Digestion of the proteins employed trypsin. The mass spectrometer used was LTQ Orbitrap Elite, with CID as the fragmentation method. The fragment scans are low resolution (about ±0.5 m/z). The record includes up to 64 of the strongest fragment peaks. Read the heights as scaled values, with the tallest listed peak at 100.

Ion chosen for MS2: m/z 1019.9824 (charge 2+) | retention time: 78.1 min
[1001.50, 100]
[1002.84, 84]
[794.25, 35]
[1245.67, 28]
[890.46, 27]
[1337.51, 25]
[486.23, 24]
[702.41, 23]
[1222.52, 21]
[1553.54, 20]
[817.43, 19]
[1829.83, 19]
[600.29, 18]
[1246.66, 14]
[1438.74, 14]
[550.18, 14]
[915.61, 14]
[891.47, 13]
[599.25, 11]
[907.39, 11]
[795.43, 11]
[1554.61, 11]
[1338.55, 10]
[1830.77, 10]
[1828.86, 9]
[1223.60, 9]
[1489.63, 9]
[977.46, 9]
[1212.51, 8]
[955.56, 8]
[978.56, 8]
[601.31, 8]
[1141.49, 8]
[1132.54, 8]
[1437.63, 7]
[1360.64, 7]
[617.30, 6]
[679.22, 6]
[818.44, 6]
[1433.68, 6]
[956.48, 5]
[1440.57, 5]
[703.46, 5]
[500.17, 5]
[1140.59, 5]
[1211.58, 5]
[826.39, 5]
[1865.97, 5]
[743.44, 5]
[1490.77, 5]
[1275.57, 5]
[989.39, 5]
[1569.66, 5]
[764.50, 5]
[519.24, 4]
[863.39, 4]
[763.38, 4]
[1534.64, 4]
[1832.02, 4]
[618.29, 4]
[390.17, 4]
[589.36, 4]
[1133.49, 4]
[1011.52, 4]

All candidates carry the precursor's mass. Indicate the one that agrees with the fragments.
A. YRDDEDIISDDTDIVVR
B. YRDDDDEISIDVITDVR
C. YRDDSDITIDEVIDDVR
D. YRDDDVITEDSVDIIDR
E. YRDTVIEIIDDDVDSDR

A, namely YRDDEDIISDDTDIVVR. For the b and y ions, the match counts are 16 for A, 6 for B, 3 for C, 8 for D and 1 for E.

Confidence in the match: 0.99
Identified fragments: y9-H2O at 1001.50; b6 at 794.25; y11 at 1245.67; b7-NH3 at 890.46; b11 at 1337.51; y4 at 486.23; y6 at 702.41; b10 at 1222.52; b13 at 1553.54; y7 at 817.43; y11 isotope at 1246.66; b12 at 1438.74; b4 at 550.18; b7-NH3 isotope at 891.47; b7 at 907.39; b6 isotope at 795.43; b13 isotope at 1554.61; b11 isotope at 1338.55; b10 isotope at 1223.60; y13 at 1489.63; y5 at 601.31; y10 at 1132.54; y12 at 1360.64; b5 at 679.22; y7 isotope at 818.44; y6 isotope at 703.46; y13 isotope at 1490.77; y10 isotope at 1133.49